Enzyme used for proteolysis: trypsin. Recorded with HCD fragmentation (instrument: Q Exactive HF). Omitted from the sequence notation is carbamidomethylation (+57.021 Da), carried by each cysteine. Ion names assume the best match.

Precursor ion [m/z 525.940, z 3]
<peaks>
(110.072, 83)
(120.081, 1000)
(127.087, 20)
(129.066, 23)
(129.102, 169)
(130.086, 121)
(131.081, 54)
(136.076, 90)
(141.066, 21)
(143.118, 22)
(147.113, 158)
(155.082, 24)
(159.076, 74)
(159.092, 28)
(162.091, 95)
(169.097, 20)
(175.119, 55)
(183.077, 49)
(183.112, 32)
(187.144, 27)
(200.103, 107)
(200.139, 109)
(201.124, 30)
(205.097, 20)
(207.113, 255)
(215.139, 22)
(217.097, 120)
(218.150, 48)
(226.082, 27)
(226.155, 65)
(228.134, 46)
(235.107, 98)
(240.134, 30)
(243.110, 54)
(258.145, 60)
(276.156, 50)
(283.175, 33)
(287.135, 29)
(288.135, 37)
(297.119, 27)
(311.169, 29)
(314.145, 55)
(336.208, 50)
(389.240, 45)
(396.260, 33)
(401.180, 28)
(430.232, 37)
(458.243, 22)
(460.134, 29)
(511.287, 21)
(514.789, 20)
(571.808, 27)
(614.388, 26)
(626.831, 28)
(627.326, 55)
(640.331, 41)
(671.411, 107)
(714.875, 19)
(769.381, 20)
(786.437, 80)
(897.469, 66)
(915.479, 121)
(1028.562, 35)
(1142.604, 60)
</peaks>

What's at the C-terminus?
It is lysine (K).

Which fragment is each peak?
147.113 y1+ +K
276.156 y2+ +E
389.240 y3+ +I
614.388 y5+ +PK
671.411 y6+ +G
336.208 y6++
786.437 y7+ +D
915.479 y8+ +E
458.243 y8++
1028.562 y9+ +I
514.789 y9++
1142.604 y10+ +N
571.808 y10++
714.875 y13++ +SAQ
235.107 b2+ +FS
129.102 y1-H2O+
130.086 y1-NH3+
258.145 y2-H2O+
897.469 y8-H2O+
626.831 y11-H2O++
627.326 y11-NH3++
217.097 b2-H2O+
288.135 b3-H2O+
207.113 a2+
127.087 GP-CO internal
131.081 SA-CO internal
141.066 SA-H2O internal
155.082 GP internal
159.076 SA internal
200.103 AQ internal
200.139 NI-CO internal
226.155 PK internal
228.134 NI internal
243.110 QN internal
283.175 GPK internal
287.135 SAQ internal
314.145 AQN internal
396.260 GPKI internal
401.180 SAQN internal
120.081 imm(F)

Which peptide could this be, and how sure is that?
FSAQNIEDGPKIEK
P(correct): 0.99

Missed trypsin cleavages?
Yes; the enzyme missed 1, after K11.

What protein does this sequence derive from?
Staphylococcal nuclease domain-containing protein 1 (tsn-1, Q19328, Caenorhabditis elegans), residues 707 to 720.

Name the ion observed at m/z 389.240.
m/z 389.240 is due to y3+, that is, the last 3 residues (IEK), charge 1+.

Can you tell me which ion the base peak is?
The identity of the m/z 120.081 peak is imm(F): the immonium ion of phenylalanine.